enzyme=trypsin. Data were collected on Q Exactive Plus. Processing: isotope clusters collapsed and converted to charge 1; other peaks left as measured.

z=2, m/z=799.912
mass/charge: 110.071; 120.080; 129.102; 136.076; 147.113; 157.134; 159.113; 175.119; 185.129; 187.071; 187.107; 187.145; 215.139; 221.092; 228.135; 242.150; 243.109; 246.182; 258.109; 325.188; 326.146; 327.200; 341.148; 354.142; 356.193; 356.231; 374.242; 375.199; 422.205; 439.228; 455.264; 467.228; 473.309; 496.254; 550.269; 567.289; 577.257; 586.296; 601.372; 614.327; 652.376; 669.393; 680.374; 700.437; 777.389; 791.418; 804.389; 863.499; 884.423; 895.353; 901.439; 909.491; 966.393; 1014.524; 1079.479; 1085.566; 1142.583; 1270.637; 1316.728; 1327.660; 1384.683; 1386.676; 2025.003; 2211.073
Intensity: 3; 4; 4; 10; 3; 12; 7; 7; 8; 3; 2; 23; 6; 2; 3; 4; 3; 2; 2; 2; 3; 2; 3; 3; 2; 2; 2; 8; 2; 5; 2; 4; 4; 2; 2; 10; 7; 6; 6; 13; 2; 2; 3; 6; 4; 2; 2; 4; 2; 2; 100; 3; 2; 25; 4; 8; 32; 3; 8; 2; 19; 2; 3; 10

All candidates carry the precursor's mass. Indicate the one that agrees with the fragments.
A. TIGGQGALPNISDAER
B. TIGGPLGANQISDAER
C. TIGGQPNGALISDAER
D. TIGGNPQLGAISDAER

Answer: A
In terms of matched b and y ions, the counts are 12 for A, 8 for B, 9 for C and 8 for D.

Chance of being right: 99%
Assigned peaks:
175.119	y1
375.199	y3
577.257	y5
804.389	y7
901.439	y8
1014.524	y9
1085.566	y10
1142.583	y11
1270.637	y12
1327.660	y13
1384.683	y14
215.139	b2
439.228	b5-H2O
496.254	b6-H2O
567.289	b7-H2O
680.374	b8-H2O
187.145	a2
157.134	int AL-CO
185.129	int AL
187.071	int DA
228.135	int NI
242.150	int GAL
243.109	int GGQ
325.188	int LPN
356.193	int IGGQ